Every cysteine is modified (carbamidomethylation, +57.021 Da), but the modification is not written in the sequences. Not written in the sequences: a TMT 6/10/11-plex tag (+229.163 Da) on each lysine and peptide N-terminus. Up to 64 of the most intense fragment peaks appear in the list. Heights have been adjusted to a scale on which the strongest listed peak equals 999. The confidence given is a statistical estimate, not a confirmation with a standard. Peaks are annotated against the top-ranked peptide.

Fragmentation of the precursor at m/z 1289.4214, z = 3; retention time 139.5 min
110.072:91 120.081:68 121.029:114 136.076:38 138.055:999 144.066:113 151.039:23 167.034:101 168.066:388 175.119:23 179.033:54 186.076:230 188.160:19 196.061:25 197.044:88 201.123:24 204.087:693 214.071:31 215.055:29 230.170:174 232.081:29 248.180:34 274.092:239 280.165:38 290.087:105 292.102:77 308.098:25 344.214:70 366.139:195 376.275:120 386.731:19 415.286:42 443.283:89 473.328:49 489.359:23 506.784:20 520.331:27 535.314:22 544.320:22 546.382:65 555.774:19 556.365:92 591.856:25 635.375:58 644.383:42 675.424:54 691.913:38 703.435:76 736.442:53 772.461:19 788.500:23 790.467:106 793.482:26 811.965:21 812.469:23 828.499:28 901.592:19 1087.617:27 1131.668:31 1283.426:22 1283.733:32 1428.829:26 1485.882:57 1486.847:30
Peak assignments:
376.275 y1
489.359 y2
546.382 y3
675.424 y4
788.500 y5
901.592 y6
1131.668 y8
1485.882 y12
811.965 y13^2
344.214 b1
443.283 b2
556.365 b3
703.435 b4
790.467 b5
772.461 b5-H2O
415.286 a2
1283.426 precursor-H2O^3
1283.733 precursor-NH3^3
110.072 H immonium
120.081 F immonium
230.170 tag ion
812.469 y13^2 isotope
Rank 1: NVIFSPLSISIALAFLSLGAHGPTVTEILEGLK [99%]
Modifications: only the fixed ones
Elemental formula: C175[13C]8H299N39[15N]2O49
Calculated monoisotopic mass: 3865.2374 Da
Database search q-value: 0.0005
From protein: Endopin 2C (Q32T06)
Residues: 66-98
Taxon: Bos taurus
Measured neutral mass: 3865.242 Da
Residues whose order the peaks leave open: P6-A20, G22-V25, T26-E27

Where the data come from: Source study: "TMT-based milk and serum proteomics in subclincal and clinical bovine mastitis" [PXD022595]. Origin (species): Bos taurus. Protein cleavage by trypsin. For these measurements the instrument was Q Exactive.